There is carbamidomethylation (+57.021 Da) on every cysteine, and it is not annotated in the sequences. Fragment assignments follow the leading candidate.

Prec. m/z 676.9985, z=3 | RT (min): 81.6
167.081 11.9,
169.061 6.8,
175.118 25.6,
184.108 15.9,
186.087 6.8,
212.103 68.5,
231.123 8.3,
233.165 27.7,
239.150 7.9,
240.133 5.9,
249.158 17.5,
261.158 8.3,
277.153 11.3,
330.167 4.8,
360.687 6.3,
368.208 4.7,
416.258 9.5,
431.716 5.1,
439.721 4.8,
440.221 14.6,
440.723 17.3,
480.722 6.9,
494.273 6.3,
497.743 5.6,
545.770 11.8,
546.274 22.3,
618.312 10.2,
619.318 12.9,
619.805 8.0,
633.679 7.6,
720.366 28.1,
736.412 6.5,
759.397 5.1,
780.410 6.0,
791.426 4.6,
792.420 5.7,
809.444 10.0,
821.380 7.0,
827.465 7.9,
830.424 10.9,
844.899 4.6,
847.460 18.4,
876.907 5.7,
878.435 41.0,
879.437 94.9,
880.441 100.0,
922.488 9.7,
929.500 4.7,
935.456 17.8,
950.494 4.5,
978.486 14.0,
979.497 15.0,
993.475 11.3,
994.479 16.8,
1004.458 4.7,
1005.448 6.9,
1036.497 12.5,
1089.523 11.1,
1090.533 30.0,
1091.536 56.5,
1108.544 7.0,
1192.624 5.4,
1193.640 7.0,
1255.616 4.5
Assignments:
| m/z | ion |
|---|---|
| 175.12 | y1+ +R |
| 416.26 | y3+ +QL |
| 1108.54 | y9+ |
| 876.91 | y15++ |
| 277.15 | b2+ +IY |
| 1090.53 | y9-H2O+ |
| 545.77 | y9-H2O++ |
| 1004.46 | b9-H2O+ |
| 249.16 | a2+ |
Assignment: IYIDGDMITNM(+15.99)SKDQLR, probability 0.80
Precursor neutral mass: 2027.974 Da

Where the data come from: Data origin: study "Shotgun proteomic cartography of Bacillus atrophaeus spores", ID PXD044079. Organism of origin: Bacillus atrophaeus ATCC 9372. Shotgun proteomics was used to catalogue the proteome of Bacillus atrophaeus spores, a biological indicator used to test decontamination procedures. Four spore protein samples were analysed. Experimental condition: strain: ATCC 9372; material: spores; extract: SDS-PAGE single band, trypsin digest. Digestion enzyme: trypsin. Instrument: Q Exactive HF.